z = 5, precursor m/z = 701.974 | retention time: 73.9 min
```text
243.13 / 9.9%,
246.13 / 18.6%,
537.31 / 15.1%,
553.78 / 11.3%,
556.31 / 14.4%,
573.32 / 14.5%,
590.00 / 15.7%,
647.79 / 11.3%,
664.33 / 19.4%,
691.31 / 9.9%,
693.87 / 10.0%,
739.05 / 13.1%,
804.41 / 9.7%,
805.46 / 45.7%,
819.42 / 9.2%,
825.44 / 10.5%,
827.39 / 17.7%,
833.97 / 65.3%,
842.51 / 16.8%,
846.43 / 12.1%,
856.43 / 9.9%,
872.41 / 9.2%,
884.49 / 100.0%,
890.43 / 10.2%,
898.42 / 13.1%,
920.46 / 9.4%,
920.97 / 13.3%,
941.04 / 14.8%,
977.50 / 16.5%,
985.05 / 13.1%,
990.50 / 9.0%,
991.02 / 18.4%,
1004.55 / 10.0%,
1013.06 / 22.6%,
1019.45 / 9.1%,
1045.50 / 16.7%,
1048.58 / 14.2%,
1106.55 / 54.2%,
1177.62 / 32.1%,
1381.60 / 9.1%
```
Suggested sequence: LLEGEETRFSTFAGSITGPLYTHRPPITISSK
Probability: 60%
Neutral mass: 3504.834 Da
Fragment annotation:
- 243.13: LE internal
- 537.31: y14³⁺
- 556.31: y15³⁺
- 590.00: y16³⁺
- 805.46: y14²⁺
- 825.44: y15-NH3²⁺
- 833.97: y15²⁺
- 842.51: y8
- 884.49: y16²⁺
- 920.46: b17²⁺
- 941.04: y17²⁺
- 1004.55: y19-NH3²⁺
- 1013.06: y19²⁺
- 1048.58: y20²⁺

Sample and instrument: The study covers Homo sapiens and Mus musculus. Conditions of this sample: strain: hiPSC-derived induced neurons; material: induced neurons; time: 3 weeks; extract: postsynaptic density fraction. Cleavage enzyme: trypsin. Data were collected with HCD fragmentation on Q Exactive.